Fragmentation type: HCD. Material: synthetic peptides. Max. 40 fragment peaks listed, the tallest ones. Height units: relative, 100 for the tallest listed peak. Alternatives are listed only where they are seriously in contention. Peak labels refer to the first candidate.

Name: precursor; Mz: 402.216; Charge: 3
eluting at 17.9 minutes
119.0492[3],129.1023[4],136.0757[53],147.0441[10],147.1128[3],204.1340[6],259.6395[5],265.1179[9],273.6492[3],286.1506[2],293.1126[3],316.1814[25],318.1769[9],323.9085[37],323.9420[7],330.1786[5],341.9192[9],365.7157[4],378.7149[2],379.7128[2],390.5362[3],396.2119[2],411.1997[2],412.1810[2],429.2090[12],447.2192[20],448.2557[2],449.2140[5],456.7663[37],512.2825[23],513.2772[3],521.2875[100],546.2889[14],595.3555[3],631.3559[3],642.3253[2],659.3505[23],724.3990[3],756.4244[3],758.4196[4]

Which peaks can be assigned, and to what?
129.1023	y1-H2O
136.0757	imm Y
147.1128	y1
204.1340	y2
265.1179	a2
273.6492	y5++
286.1506	internal ER
293.1126	b2
318.1769	y3
330.1786	b5++
378.7149	y7++
379.7128	b6++
396.2119	p-H2O+++
429.2090	y4-H2O
447.2192	y4
448.2557	y8-NH3++
449.2140	b3
456.7663	y8++
512.2825	y9-H2O++
521.2875	y9++
546.2889	y5
631.3559	a5
642.3253	b5-NH3
659.3505	b5
756.4244	y7
758.4196	b6

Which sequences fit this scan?
YERPLVENGK (0.99)

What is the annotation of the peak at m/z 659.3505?
Ion: b5. m/z: 659.3505. Corresponds to the first 5 residues (YERPL), charge 1+.

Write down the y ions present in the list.
y1, y2, y3, y4, y5, y7, y8 and y9.

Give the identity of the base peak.
m/z 521.2875 is due to y9++, that is, the last 9 residues (ERPLVENGK), charge 2+.